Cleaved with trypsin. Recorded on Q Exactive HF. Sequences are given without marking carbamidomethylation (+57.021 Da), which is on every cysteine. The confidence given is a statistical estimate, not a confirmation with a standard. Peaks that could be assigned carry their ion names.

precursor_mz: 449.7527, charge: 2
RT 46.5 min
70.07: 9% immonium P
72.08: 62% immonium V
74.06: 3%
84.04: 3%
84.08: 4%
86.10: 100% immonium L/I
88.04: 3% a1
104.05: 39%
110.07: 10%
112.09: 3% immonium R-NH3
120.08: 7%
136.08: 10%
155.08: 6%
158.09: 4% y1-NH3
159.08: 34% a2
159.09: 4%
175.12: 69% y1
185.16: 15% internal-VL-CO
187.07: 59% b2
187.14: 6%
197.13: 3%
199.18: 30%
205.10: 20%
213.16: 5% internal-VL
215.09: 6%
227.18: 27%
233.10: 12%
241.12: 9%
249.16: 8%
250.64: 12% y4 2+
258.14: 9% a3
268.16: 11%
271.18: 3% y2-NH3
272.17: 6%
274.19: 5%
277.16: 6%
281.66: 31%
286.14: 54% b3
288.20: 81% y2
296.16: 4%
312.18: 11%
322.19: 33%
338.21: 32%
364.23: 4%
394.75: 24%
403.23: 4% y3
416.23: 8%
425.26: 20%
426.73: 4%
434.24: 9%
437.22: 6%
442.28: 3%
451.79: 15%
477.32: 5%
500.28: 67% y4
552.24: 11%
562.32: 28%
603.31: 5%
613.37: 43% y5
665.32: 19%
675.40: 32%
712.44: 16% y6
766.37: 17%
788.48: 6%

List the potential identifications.
DAVLPDLR
Estimated confidence: 99%

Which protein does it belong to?
Sll1307 protein (sll1307, P73596), residues 168 to 175.

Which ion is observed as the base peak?
The peak at m/z 86.10 is immonium L/I: the immonium ion of leucine or isoleucine.

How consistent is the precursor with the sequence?
Calculated m/z 449.7533 implies an error of -1.3 ppm.